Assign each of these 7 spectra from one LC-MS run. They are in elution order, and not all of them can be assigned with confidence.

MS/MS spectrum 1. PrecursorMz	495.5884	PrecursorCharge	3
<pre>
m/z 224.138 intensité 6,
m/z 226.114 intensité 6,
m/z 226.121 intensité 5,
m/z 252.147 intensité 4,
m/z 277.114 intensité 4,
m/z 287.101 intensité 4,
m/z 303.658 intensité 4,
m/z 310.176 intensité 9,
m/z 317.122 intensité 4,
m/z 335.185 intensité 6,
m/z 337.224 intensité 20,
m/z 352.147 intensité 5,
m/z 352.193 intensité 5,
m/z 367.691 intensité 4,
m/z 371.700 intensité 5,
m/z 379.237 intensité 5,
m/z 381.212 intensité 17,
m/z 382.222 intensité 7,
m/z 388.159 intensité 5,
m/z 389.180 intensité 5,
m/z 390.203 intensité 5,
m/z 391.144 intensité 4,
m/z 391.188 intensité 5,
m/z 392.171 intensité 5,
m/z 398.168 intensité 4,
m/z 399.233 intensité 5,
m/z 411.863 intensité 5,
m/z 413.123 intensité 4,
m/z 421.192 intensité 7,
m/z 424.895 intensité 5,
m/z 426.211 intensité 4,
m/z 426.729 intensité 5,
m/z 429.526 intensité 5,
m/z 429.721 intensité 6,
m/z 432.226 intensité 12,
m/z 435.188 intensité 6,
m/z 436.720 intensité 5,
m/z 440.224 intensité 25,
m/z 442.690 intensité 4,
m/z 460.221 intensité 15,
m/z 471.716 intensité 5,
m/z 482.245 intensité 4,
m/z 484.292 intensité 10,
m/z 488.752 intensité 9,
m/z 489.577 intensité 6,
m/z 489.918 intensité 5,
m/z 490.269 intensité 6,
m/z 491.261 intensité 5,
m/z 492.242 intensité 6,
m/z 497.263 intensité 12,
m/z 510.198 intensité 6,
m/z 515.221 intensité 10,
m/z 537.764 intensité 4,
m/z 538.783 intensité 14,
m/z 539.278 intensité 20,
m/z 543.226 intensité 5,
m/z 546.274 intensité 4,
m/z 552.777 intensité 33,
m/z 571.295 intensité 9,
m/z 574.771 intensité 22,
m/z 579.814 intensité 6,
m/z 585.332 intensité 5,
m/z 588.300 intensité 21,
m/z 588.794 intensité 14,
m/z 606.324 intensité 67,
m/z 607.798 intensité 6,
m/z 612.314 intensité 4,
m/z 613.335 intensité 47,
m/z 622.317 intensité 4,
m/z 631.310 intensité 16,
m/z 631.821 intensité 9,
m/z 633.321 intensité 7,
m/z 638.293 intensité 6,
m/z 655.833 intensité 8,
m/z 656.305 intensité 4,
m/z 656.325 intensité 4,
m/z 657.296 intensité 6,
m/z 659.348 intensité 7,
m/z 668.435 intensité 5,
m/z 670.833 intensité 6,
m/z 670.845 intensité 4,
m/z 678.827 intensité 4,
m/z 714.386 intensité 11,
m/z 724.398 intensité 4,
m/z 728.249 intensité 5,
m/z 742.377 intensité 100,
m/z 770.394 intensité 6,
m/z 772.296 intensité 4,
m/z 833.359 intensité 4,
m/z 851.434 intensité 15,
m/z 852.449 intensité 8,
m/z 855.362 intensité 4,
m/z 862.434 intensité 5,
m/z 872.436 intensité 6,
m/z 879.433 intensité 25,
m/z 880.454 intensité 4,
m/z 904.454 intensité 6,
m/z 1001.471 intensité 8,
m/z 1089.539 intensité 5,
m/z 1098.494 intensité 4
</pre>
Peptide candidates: unidentified

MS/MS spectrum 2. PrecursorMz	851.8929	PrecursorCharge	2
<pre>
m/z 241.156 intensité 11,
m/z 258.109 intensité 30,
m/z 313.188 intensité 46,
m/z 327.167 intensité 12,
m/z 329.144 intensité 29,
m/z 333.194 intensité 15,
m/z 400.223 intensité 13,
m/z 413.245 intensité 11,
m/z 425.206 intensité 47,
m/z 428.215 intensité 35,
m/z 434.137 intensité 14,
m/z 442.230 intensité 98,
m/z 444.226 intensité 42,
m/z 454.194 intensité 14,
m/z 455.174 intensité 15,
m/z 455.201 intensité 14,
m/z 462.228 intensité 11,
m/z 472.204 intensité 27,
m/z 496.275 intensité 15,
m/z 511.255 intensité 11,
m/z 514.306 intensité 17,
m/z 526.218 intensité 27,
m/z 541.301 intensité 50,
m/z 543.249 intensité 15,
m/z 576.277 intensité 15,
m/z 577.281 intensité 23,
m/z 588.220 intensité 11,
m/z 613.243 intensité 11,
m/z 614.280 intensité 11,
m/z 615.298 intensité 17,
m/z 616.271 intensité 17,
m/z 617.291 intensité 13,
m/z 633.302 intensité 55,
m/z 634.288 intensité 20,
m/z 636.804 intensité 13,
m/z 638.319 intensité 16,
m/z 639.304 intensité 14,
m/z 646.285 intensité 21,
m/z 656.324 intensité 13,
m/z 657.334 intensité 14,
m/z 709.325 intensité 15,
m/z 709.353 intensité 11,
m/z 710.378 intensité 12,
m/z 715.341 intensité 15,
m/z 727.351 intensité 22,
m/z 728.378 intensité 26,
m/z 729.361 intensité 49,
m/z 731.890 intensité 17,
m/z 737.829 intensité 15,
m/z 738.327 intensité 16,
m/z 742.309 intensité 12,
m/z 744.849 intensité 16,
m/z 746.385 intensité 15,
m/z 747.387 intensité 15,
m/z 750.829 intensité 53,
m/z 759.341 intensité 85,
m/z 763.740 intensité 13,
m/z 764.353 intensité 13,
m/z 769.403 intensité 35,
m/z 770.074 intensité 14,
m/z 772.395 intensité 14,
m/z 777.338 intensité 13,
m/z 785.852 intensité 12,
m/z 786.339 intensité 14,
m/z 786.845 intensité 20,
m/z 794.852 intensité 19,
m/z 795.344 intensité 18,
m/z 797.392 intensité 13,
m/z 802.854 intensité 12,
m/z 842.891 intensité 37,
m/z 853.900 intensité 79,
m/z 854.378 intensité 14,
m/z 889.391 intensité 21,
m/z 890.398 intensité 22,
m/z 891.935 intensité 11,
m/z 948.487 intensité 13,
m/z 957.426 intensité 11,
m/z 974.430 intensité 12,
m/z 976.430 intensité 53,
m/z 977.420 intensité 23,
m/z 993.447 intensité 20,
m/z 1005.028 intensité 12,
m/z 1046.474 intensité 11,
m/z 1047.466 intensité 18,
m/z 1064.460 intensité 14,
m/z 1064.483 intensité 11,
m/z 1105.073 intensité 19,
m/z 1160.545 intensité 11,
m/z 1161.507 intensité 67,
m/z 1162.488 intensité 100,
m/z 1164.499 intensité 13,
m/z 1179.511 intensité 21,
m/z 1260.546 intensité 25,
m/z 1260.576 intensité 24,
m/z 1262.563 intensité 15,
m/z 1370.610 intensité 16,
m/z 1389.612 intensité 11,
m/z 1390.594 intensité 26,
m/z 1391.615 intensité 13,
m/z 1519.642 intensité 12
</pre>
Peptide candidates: no reliable match

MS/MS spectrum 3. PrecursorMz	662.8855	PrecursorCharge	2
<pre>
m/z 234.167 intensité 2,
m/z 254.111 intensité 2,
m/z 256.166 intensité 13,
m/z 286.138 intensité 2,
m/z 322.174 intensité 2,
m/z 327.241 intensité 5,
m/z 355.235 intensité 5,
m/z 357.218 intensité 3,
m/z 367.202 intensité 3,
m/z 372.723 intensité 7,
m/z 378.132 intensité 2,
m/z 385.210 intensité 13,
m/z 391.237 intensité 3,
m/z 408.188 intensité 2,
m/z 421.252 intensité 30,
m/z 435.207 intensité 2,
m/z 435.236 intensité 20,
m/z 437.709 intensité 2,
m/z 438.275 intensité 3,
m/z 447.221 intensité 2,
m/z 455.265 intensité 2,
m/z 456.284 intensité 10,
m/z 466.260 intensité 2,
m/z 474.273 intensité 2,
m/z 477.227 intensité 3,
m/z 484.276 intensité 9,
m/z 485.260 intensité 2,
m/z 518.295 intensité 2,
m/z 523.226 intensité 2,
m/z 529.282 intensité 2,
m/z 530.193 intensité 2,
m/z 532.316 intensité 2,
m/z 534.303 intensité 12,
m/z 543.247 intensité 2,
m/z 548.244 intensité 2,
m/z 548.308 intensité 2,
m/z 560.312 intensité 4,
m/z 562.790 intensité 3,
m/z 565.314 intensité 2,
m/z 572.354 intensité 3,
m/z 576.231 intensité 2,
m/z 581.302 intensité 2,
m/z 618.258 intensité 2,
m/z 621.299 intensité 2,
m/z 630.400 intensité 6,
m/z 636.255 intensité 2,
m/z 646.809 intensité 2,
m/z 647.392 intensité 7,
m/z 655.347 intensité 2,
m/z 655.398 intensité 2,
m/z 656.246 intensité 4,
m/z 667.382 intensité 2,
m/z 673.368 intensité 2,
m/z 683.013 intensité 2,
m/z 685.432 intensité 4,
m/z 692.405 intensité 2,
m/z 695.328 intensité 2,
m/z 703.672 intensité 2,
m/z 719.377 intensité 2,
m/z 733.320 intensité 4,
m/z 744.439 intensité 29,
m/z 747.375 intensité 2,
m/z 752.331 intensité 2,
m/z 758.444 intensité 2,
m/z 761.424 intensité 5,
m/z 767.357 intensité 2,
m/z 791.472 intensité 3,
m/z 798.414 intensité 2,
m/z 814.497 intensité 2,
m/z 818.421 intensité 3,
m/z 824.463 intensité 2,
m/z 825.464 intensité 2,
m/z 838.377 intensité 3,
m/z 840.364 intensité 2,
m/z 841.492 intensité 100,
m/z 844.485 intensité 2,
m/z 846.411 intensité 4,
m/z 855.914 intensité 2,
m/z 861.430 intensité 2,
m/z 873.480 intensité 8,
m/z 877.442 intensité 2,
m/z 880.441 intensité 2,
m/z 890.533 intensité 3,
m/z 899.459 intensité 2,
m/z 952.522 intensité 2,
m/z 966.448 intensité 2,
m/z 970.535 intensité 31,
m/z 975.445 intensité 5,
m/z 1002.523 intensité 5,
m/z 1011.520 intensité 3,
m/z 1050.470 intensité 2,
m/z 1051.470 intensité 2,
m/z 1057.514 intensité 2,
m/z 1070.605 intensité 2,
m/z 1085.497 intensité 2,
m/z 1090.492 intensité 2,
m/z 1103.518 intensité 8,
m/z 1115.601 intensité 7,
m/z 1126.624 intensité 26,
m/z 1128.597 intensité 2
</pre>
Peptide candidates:
  VVGVEPPIVPYR 99%
Fragment matches:
y7 841.49
y8 970.54
y7++ 421.25
y6 744.44
y10 1126.62
y3 435.24
b3 256.17
VGVE internal 385.21
y4 534.30
a5 456.28
b5 484.28
y6++ 372.72
y5 647.39
b4 355.24
a4 327.24
b8 791.47
b9 890.53
GVE internal 286.14
y8-H2O 952.52
PPIVPY internal 667.38
y7-NH3 M+1 825.46
y7-NH3 824.46

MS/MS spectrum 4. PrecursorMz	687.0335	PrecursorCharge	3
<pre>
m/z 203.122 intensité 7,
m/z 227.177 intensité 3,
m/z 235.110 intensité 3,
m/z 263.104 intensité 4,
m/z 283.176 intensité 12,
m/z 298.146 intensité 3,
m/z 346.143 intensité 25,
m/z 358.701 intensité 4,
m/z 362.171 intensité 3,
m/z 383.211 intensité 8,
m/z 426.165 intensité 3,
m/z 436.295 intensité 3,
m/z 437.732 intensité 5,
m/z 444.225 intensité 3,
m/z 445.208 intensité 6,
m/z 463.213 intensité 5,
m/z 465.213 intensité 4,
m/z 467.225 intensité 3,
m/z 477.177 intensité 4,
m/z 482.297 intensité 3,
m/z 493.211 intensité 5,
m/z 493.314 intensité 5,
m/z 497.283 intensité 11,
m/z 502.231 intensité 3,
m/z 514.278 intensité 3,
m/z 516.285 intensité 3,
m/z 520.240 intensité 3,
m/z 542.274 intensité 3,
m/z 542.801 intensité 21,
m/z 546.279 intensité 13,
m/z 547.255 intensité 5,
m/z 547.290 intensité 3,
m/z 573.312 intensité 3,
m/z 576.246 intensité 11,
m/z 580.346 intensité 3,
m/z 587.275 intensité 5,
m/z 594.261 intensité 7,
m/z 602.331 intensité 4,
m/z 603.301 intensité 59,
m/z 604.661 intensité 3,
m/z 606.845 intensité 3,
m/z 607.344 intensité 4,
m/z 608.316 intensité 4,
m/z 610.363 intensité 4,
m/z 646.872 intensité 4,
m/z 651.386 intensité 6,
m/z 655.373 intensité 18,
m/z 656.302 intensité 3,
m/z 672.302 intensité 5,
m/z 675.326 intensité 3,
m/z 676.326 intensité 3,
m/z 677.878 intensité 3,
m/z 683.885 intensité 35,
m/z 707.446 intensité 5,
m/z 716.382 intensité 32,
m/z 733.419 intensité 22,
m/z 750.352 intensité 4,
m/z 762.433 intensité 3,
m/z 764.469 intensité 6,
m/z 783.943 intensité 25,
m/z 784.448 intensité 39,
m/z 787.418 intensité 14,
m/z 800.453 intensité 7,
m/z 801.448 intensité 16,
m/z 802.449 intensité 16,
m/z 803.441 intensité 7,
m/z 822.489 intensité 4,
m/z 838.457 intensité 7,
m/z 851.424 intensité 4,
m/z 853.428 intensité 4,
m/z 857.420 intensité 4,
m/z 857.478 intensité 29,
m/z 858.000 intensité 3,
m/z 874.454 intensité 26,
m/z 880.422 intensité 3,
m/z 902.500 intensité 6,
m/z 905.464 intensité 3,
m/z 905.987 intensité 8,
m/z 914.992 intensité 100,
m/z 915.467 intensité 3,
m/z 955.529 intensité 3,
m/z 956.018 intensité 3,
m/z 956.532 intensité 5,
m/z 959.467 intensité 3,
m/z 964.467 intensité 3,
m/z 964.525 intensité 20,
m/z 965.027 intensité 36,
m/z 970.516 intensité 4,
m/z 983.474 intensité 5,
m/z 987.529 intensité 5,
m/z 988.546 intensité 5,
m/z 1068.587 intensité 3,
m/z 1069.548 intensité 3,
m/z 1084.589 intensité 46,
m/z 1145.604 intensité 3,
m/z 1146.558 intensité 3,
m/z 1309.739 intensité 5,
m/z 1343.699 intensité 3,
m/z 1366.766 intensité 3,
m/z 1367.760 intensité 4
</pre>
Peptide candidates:
  ATVDFSAGPKPISALGYHAR as its M+1 isotope 99%
Fragment matches:
y5 603.30
y10 1084.59
y13++ 683.89
y6 716.38
y8 874.45
y10++ 542.80
y12++ 655.37
y7 787.42
y4 546.28
GPK internal 283.18
y3 383.21
y8++ 437.73
y9 987.53
y12 1309.74
y13 M+1 1367.76
y8-NH3 857.42
y9-NH3 970.52
y6++ 358.70
y11++ M+1 607.34
y12-NH3++ 646.87
y13 1366.77
PKPI internal 436.30
PISAL internal 482.30
VDF internal 362.17
y11++ 606.85

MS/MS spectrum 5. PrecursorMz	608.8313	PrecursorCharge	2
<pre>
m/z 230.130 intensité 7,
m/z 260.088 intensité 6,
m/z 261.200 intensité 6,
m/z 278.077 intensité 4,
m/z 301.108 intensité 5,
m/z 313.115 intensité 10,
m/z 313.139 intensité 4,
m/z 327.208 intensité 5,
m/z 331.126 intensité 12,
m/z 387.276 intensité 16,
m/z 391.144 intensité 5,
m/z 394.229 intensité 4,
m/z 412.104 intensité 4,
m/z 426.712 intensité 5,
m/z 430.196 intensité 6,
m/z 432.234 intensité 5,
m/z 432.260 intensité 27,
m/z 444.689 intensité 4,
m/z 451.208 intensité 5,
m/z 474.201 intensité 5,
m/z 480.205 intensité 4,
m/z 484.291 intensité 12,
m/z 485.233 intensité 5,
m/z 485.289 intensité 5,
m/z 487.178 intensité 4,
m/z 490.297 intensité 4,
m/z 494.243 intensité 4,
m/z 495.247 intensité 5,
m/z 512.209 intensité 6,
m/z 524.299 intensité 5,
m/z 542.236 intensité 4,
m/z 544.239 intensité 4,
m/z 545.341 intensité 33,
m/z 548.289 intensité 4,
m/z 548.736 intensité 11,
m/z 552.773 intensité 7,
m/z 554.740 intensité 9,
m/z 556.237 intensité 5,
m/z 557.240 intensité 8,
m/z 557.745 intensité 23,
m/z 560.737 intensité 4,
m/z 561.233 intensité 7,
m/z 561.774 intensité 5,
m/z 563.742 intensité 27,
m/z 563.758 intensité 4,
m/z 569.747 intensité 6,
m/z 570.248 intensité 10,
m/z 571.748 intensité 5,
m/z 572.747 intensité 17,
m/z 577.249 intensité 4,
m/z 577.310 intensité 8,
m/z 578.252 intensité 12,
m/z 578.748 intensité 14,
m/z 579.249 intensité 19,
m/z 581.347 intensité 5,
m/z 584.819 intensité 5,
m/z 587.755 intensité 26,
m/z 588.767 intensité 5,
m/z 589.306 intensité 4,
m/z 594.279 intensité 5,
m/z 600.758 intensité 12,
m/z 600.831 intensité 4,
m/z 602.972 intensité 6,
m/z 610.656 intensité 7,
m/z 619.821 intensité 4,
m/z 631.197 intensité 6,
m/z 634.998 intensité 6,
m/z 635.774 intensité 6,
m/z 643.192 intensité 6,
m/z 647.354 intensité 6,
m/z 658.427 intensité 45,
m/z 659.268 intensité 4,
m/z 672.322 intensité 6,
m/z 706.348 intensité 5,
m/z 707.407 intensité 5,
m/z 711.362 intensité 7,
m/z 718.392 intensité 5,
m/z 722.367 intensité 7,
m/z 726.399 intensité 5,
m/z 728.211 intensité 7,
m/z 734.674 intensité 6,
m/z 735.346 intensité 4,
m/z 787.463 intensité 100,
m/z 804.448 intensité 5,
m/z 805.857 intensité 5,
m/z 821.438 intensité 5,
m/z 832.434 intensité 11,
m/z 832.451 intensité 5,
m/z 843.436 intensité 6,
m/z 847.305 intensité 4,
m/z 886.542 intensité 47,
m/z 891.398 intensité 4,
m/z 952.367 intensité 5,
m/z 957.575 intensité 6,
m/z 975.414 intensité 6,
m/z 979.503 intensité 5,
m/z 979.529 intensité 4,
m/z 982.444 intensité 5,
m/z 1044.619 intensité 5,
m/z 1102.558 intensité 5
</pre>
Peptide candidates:
  ENSVEIGQK[Methyl]AK 35%
Fragment matches:
y7 787.46
y8 886.54
y6 658.43
y5 545.34
b3 331.13
b3-H2O 313.12
b4 430.20
b6 672.32

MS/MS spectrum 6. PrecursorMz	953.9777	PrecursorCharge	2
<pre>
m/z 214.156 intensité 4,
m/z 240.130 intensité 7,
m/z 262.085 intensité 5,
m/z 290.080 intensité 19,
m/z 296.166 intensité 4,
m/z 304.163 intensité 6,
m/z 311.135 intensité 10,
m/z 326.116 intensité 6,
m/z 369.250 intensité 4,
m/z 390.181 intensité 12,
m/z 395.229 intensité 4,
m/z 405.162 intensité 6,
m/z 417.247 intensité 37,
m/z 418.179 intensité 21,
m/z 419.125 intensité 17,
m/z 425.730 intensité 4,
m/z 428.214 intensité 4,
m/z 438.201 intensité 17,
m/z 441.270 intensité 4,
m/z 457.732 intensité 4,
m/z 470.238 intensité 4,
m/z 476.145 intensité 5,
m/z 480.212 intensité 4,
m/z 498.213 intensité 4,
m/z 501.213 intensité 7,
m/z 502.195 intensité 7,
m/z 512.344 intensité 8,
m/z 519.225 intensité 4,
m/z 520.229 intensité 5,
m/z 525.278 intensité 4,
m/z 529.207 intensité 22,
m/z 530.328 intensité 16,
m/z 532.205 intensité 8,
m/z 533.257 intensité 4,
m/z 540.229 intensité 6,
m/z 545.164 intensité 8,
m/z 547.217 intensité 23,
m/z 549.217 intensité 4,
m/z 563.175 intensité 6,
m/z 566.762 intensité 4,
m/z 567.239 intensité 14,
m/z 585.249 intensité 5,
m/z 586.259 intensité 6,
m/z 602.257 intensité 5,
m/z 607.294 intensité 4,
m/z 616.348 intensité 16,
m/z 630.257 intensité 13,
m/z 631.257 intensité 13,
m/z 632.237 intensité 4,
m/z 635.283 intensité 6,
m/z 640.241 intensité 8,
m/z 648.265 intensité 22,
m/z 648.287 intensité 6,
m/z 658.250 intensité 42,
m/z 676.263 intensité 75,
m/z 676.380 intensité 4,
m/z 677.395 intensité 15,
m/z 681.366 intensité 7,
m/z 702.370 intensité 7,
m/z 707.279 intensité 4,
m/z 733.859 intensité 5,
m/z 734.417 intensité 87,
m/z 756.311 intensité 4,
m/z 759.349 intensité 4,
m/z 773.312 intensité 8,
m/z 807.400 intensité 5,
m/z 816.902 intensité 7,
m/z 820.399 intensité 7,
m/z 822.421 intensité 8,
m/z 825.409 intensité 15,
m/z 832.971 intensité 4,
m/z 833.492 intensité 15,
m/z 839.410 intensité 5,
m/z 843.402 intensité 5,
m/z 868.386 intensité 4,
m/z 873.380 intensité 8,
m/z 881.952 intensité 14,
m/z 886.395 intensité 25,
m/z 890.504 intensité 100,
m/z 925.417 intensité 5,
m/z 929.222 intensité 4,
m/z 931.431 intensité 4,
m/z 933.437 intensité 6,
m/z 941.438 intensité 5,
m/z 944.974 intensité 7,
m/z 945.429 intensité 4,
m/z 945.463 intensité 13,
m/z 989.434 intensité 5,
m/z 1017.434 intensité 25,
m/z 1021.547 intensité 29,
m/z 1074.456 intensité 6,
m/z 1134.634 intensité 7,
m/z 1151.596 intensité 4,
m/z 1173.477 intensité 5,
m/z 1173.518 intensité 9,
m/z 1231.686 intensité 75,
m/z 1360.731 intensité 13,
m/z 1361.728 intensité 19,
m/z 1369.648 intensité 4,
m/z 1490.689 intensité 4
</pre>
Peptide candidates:
  GSLC[Propionamide]DEPLMGVGFIIER 75%
Fragment matches:
y8 890.50
y6 734.42
y11 1231.69
b6 676.26
b6-H2O 658.25
y3 417.25
y9 1021.55
b8 886.40
b9 1017.43
b5 547.22
b5-H2O 529.21
a6 648.27
C[Propionamide]D internal 290.08
y12 M+1 1361.73
C[Propionamide]DE internal 419.13
y4 530.33
y11++ 616.35
y7 833.49
y14++ 825.41
y5 677.40
y15++ 881.95
parent-NH3++ 945.46
y12 1360.73
b11 1173.52
b7 773.31
LC[Propionamide]DE internal 532.21
parent-H2O++ 944.97
b3-H2O 240.13
y14-NH3++ 816.90
y10 1134.63
b10 1074.46
y2 304.16
C[Propionamide]D-CO internal 262.09
a5 519.23
b8-H2O 868.39
b14 1490.69

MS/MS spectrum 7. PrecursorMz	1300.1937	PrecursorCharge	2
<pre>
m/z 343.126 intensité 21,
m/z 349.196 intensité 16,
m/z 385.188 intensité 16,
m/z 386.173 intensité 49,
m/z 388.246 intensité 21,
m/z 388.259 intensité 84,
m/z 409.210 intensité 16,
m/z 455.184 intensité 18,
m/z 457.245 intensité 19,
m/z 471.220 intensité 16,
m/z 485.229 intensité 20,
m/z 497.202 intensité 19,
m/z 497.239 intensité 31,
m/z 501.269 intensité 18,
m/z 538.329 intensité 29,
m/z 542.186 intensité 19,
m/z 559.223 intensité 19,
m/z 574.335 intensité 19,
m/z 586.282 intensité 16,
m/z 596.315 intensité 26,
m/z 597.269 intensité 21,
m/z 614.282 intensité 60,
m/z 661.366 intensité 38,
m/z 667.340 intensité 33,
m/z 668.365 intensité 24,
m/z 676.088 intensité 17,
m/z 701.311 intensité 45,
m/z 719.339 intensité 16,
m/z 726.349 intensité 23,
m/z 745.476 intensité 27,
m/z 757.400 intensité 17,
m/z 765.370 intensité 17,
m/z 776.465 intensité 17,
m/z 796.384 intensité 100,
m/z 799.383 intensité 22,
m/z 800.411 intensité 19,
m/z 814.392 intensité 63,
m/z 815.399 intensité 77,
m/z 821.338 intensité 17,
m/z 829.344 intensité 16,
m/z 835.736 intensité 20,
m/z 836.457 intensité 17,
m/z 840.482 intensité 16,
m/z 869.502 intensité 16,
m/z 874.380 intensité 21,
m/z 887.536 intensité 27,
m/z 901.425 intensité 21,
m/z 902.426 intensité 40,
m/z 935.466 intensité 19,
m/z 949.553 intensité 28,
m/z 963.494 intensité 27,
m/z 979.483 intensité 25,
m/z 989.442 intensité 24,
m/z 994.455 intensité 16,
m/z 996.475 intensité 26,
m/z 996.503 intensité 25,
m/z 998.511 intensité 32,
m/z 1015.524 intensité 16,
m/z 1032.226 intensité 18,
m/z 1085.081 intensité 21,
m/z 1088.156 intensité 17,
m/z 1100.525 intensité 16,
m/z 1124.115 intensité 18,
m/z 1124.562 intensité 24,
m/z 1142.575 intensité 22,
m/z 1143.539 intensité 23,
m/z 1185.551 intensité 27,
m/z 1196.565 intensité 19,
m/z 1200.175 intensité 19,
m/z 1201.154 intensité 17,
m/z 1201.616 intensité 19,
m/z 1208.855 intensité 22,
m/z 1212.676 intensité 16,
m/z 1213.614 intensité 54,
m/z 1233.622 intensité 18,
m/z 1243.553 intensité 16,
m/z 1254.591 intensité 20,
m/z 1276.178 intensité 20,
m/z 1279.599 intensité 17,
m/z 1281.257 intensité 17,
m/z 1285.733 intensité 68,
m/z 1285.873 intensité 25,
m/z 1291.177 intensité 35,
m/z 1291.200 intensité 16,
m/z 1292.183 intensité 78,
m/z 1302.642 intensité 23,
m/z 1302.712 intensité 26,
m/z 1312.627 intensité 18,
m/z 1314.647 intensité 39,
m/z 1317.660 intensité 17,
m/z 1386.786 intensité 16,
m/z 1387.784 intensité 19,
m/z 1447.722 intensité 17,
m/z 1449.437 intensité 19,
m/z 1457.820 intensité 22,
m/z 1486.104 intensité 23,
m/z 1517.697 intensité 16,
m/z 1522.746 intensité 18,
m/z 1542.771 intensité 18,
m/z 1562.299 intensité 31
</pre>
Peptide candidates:
  AENAVESLSLQATPMGLLLSWLGAK 99%
Fragment matches:
b8-H2O 796.38
y4 388.26
y12 1285.73
b8 814.39
b6 614.28
b12 1213.61
b4 386.17
b7 701.31
b13 1314.65
y6 661.37
parent-H2O++ 1291.18
y8 887.54
b10-H2O 996.50
b11-H2O 1124.56
b11 1142.58
y14 1457.82
b9 901.43
b5 485.23
y23++ 1200.18
y13 M+1 1387.78
y5 574.34
b12-NH3 1196.57
b15 1542.77
y13 1386.79
a6 586.28

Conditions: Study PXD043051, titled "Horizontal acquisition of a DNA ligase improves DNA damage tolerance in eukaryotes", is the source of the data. The sample was obtained from Adineta vaga. Sample details: material: whole animal soluble protein extract. The sample was digested using trypsin. MS/MS acquired on timsTOF Pro.